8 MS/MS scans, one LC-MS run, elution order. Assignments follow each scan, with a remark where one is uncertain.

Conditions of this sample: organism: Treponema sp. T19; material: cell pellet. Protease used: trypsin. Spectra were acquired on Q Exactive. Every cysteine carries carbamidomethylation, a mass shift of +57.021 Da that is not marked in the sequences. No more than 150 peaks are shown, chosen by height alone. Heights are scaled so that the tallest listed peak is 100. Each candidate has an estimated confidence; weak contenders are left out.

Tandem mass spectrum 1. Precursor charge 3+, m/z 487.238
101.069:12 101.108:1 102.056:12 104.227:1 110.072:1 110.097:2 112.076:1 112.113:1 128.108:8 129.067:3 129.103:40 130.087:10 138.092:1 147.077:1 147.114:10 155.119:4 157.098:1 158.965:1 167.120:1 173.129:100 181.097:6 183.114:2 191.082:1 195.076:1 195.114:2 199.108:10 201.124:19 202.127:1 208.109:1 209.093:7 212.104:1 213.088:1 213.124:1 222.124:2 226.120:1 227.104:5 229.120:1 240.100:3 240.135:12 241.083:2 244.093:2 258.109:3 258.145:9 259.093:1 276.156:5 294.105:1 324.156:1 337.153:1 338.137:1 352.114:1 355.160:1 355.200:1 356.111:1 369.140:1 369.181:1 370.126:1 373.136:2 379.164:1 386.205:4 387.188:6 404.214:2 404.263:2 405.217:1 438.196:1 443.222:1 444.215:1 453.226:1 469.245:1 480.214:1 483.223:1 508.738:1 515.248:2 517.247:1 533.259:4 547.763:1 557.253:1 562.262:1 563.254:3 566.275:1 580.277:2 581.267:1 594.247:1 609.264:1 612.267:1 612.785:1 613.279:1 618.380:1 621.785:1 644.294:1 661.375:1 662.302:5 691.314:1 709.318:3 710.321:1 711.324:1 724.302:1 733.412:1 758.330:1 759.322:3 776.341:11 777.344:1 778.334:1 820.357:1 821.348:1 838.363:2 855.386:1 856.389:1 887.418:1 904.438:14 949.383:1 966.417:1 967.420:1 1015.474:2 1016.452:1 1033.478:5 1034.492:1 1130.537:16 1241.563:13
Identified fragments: 101.108 is imm. K | 102.056 is imm. E | 129.103 is y1-H2O | 130.087 is y1-NH3 | 147.114 is y1 | 173.129 is a2 | 183.114 is b2-H2O | 199.108 is internal-EP-CO | 201.124 is b2 | 202.127 is b2 iso1 | 209.093 is internal-EP-H2O | 227.104 is internal-EP | 229.120 is internal-VE | 240.100 is internal-EQ-H2O | 241.083 is internal-EE-H2O | 244.093 is internal-NE | 258.109 is internal-EQ | 258.145 is y2-H2O | 259.093 is internal-EE | 276.156 is y2 | 355.200 is internal-PEK | 373.136 is internal-NEE | 386.205 is y3-H2O | 387.188 is y3-NH3 | 404.214 is y3 | 405.217 is y3 iso1 | 444.215 is y7-NH3^2 | 469.245 is internal-PEKN | 508.738 is y8-NH3^2 | 515.248 is y4-H2O | 517.247 is y8^2 | 533.259 is y4 | 557.253 is y9-NH3^2 | 621.785 is y10-NH3^2 | 644.294 is y5-H2O | 662.302 is y5 | 758.330 is y6-H2O | 759.322 is y6-NH3 | 776.341 is y6 | 777.344 is y6 iso1 | 887.418 is y7-NH3 | 904.438 is y7 | 1015.474 is y8-H2O | 1016.452 is y8-NH3 | 1033.478 is y8 | 1130.537 is y9 | 1241.563 is y10-H2O
Possible identities:
1) TVEPEKNEEQEK (99%)
Modified residues: none | Elemental formula: C60H98N16O26

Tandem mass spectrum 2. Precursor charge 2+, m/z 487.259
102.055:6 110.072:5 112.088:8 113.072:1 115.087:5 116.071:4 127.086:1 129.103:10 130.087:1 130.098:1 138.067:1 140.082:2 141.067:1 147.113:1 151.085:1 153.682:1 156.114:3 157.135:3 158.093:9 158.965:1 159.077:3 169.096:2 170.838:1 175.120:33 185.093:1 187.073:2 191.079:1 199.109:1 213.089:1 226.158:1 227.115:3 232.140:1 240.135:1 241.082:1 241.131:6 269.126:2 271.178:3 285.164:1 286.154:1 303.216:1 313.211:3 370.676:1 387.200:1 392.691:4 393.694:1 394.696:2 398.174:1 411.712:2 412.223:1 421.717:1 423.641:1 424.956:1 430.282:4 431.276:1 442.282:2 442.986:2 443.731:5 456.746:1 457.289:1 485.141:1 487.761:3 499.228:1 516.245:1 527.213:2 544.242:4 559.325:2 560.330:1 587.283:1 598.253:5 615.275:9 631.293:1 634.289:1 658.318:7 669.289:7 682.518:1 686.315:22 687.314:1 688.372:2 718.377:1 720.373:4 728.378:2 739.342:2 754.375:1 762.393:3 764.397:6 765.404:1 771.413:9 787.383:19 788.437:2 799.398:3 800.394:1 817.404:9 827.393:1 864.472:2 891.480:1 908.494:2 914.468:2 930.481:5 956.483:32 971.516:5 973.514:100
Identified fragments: 102.055 is imm. E | 112.088 is imm. R-NH3 | 158.093 is y1-NH3 | 175.120 is y1 | 269.126 is b2-NH3 | 271.178 is y2-NH3 | 286.154 is b2 | 387.200 is a3 | 398.174 is b3-NH3 | 430.282 is y4 | 516.245 is a4 | 527.213 is b4-NH3 | 544.242 is b4 | 559.325 is y5 | 560.330 is y5 iso1 | 587.283 is a5 | 598.253 is b5-NH3 | 615.275 is b5 | 658.318 is a6 | 669.289 is b6-NH3 | 686.315 is b6 | 687.314 is b6 iso1 | 688.372 is y6 | 799.398 is b7 | 800.394 is b7 iso1 | 817.404 is y7 | 973.514 is parent
Possible identities:
1) REEEAAIR (99%)
Modified residues: none | Elemental formula: C39H68N14O15

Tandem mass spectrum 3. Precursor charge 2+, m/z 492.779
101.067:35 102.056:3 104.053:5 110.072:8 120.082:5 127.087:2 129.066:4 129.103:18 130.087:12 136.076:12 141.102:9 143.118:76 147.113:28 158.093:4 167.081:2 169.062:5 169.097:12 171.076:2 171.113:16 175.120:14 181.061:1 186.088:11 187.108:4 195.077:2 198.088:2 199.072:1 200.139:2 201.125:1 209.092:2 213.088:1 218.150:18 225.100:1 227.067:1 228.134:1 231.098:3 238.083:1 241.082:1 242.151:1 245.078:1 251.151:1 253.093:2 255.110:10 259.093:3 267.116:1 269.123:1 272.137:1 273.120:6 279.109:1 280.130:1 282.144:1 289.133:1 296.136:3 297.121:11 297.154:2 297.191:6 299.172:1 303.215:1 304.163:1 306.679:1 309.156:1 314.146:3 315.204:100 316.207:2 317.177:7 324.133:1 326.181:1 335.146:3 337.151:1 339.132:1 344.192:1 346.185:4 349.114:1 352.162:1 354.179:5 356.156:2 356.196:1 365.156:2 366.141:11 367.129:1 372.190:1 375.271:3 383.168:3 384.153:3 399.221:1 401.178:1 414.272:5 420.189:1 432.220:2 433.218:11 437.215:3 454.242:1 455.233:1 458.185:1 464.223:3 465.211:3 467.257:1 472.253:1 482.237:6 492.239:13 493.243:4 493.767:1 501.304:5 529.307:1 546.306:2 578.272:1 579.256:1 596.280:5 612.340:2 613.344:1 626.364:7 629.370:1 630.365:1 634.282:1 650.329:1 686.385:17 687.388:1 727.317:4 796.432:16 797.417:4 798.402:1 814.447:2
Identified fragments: 129.103 is y1-H2O | 130.087 is y1-NH3 | 141.102 is internal-PA-CO | 143.118 is a2 | 147.113 is y1 | 158.093 is internal-QG-CO | 169.097 is internal-PA | 171.113 is b2 | 186.088 is internal-QG | 187.108 is internal-SV | 200.139 is y2-H2O | 201.125 is y2-NH3 | 218.150 is y2 | 242.151 is y5-H2O^2 | 255.110 is internal-GQS-H2O | 273.120 is internal-GQS | 282.144 is b3-NH3 | 297.191 is y3-H2O | 299.172 is b3 | 314.146 is internal-QGQ | 315.204 is y3 | 316.207 is y3 iso1 | 356.196 is b4 | 372.190 is internal-GQSV | 401.178 is internal-QGQS | 414.272 is y4 | 501.304 is y5 | 612.340 is y6-NH3 | 613.344 is y6-NH3 iso1 | 686.385 is y7 | 687.388 is y7 iso1 | 796.432 is y8-H2O | 797.417 is y8-NH3 | 814.447 is y8
Possible identities:
1) GLQGQSVPAK (99%)
Modified residues: none | Elemental formula: C42H73N13O14

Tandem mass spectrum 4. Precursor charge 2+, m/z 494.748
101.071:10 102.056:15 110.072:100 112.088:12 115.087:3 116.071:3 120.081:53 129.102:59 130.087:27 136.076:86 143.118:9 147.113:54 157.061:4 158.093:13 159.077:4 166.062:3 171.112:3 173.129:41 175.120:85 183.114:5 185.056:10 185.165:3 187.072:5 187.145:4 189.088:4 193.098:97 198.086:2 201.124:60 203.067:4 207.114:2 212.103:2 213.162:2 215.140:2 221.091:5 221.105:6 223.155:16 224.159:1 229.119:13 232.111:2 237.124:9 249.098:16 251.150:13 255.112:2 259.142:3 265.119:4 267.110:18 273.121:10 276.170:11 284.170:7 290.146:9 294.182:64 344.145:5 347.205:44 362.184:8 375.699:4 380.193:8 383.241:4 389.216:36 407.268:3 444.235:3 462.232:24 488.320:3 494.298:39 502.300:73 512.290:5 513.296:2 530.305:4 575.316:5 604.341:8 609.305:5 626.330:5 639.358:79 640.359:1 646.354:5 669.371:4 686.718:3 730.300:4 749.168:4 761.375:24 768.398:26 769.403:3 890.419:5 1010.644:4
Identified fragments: 102.056 is imm. E | 110.072 is imm. H | 112.088 is imm. R-NH3 | 136.076 is imm. Y | 158.093 is y1-NH3 | 175.120 is y1 | 193.098 is a2 | 221.091 is b2 | 223.155 is internal-HL-CO | 224.159 is internal-HL-CO iso1 | 249.098 is internal-EH-H2O | 251.150 is internal-HL | 267.110 is internal-EH | 273.121 is y2-NH3 | 290.146 is y2 | 362.184 is internal-EHL-H2O | 375.699 is y6-H2O^2 | 380.193 is internal-EHL | 389.216 is y3 | 502.300 is y4 | 639.358 is y5 | 640.359 is y5 iso1 | 768.398 is y6 | 769.403 is y6 iso1
Possible identities:
1) GYEHLVDR (99%)
Modified residues: none | Elemental formula: C43H65N13O14

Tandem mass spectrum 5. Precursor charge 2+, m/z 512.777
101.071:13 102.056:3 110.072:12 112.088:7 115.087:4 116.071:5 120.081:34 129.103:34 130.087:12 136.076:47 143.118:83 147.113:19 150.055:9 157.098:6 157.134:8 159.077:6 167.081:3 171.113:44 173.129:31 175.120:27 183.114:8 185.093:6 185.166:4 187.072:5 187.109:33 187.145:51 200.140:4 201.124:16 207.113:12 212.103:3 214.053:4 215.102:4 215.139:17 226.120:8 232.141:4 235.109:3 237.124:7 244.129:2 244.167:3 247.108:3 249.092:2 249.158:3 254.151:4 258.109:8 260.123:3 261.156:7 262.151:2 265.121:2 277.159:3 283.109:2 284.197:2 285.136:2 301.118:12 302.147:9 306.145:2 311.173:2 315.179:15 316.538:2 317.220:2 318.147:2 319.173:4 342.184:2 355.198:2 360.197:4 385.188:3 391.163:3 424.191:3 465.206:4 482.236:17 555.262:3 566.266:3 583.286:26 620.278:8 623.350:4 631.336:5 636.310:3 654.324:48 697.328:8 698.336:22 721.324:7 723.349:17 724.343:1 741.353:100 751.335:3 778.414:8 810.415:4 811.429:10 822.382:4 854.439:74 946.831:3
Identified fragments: 112.088 is imm. R-NH3 | 136.076 is imm. Y | 143.118 is a2 | 159.077 is internal-SA | 171.113 is b2 | 173.129 is internal-LS-CO | 175.120 is y1 | 183.114 is internal-LS-H2O | 201.124 is internal-LS | 232.141 is y2 | 237.124 is internal-TY-CO | 247.108 is internal-TY-H2O | 260.123 is internal-SAT | 265.121 is internal-TY | 284.197 is b3 | 302.147 is y3-NH3 | 319.173 is y3 | 465.206 is y4-NH3 | 482.236 is y4 | 583.286 is y5 | 636.310 is y6-H2O | 654.324 is y6 | 723.349 is y7-H2O | 741.353 is y7 | 854.439 is y8
Possible identities:
1) AVLSATYSGR (99%)
Modified residues: none | Elemental formula: C44H73N13O15

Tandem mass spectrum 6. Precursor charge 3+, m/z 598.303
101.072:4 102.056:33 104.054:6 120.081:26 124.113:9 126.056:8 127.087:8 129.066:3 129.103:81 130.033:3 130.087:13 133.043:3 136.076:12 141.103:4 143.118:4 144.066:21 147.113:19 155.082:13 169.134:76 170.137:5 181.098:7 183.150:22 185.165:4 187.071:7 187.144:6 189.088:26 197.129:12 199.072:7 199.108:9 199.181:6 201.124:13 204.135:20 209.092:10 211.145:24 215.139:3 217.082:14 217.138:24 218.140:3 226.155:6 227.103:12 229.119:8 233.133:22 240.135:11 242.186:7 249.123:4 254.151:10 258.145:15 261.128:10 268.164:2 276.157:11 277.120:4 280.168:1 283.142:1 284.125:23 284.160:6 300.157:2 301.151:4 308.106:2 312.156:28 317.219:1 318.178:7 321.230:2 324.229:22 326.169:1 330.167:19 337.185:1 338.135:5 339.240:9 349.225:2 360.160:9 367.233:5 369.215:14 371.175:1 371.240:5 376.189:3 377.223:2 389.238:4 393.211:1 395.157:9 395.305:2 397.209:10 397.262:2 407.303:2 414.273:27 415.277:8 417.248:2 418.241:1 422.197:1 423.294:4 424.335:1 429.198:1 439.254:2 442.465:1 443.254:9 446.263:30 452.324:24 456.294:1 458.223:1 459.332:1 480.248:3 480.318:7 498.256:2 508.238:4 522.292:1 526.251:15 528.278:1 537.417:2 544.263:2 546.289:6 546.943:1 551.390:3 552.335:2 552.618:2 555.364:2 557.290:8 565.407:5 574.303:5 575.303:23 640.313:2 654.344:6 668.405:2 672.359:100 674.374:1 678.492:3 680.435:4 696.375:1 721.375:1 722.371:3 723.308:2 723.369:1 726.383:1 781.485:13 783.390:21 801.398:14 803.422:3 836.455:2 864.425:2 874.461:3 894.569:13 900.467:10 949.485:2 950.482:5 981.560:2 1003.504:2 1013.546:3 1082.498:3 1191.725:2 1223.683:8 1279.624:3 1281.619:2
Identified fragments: 102.056 is imm. E | 104.054 is imm. M | 120.081 is imm. F | 129.103 is y1-H2O | 130.087 is y1-NH3 | 147.113 is y1 | 197.129 is b2-CH4SO | 204.135 is y2 | 233.133 is a2 | 254.151 is b3-CH4SO | 261.128 is b2 | 301.151 is y3-NH3 | 318.178 is y3 | 393.211 is y7-H2O^2 | 417.248 is y4 | 528.278 is y5-H2O | 546.289 is y5 | 640.313 is y11^2 | 726.383 is b7-CH4SO | 803.422 is y7 | 874.461 is y8 | 1003.504 is y9 | 1279.624 is y11
Possible identities:
1) M[Oxidation]LGPVFEEAEKEVNGK (90%)
Modified residues: oxidation on M1 | Elemental formula: C78H125N19O27S
Likely co-fragmented peptide: DTIIKPLLVEPEGLEK, charge 3, m/z 598.68; its peaks: 217.082 is b2 | 276.157 is y2 | 330.167 is b3 | 389.238 is y3 | 443.254 is b4 | 446.263 is y4 | 575.303 is y5 | 672.359 is y6 | 781.485 is b7 | 801.398 is y7 | 894.569 is b8 | 900.467 is y8

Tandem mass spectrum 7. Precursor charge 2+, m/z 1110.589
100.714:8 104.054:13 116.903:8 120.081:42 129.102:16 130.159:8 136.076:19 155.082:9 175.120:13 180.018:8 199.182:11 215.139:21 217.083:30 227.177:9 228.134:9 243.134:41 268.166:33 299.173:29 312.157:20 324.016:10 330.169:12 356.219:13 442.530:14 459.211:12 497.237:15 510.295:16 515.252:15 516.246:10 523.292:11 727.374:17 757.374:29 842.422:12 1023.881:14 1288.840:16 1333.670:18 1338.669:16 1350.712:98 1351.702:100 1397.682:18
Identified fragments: 120.081 is imm. F | 129.102 is y1-H2O | 215.139 is a2 | 243.134 is b2 | 268.166 is internal-IPG | 299.173 is internal-LNA | 312.157 is b3-H2O | 330.169 is b3 | 356.219 is internal-IIE | 459.211 is b4 | 510.295 is internal-PGIIE | 523.292 is y4 | 727.374 is y6 | 757.374 is b7 | 1333.670 is y12-NH3 | 1350.712 is y12
Possible identities:
1) LESELNAIPGIIENGFFTQK (90%)
Modified residues: none | Elemental formula: C101H158N24O32

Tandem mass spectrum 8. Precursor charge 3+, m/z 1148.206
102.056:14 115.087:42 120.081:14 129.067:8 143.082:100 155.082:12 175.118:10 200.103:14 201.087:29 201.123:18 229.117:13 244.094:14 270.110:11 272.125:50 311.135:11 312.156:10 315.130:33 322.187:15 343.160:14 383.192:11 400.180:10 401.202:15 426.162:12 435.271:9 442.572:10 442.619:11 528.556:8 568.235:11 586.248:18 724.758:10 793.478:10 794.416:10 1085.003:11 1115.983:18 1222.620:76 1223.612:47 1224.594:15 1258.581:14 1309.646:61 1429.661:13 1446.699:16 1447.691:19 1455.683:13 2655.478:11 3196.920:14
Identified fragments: 102.056 is imm. E | 115.087 is a2 | 120.081 is imm. F | 129.067 is internal-AG | 143.082 is b2 | 175.118 is y1 | 200.103 is internal-AGA | 201.087 is internal-AE | 201.123 is internal-IS | 229.117 is internal-DI | 244.094 is internal-GAD | 272.125 is b3 | 315.130 is internal-AGAD | 322.187 is y2 | 343.160 is b4 | 400.180 is b5 | 401.202 is internal-LDTA | 435.271 is y3 | 568.235 is b7-H2O | 586.248 is b7 | 794.416 is y6 | 1115.983 is y20^2 | 1222.620 is y10 | 1258.581 is y23^2 | 1309.646 is y11 | 1429.661 is y12-NH3 | 1446.699 is y12 | 1447.691 is y12 iso1
Possible identities:
1) AAEAGADILDTAISSMSM[Oxidation]GTSHSPTETMVEIFR (50%)
2) AAEAGADILDTAISSM[Oxidation]SMGTSHSPTETMVEIFR (40%)
The peaks do not settle the modification site.